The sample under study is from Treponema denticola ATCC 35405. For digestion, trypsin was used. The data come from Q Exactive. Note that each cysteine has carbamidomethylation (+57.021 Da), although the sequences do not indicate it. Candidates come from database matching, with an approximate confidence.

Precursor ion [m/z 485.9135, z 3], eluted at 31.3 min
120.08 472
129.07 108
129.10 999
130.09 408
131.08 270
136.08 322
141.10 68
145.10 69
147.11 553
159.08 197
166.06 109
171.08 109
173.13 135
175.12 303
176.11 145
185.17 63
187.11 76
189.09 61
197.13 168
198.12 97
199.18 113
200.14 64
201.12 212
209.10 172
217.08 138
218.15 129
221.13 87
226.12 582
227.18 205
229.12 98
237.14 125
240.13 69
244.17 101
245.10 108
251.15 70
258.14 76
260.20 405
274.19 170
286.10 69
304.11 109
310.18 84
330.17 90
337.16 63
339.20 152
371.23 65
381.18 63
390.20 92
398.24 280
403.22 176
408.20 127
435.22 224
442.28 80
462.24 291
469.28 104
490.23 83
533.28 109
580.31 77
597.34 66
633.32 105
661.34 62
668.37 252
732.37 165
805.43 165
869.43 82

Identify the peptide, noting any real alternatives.
ASTDIVHAQAPM[Oxidation]AK
Confidence: 99%
Alternative assignments: none

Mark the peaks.
y1-H2O (129.10); y1-NH3 (130.09); a2 (131.08); y1 (147.11); b2 (159.08); y2-H2O (200.14); y2-NH3 (201.12); y2 (218.15); internal STD-H2O (286.10); internal STD (304.11); internal TDI (330.17); internal HAQ (337.16); y4-CH4SO (398.24); y8-CH4SO²⁺ (403.22); internal HAQA (408.20); y8²⁺ (435.22); y4 (462.24); y5 (533.28); y6-CH4SO (597.34); y6 (661.34); y7-CH4SO (668.37); y7 (732.37); y8-CH4SO (805.43); y8 (869.43)

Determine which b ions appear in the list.
b2.

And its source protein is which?
Elongation factor G 1 (fusA1, Q73R08), residues 641 to 654.

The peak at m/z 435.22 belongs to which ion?
The signal at m/z 435.22 corresponds to y8²⁺, namely the last 8 residues (HAQAPMAK), charge 2+.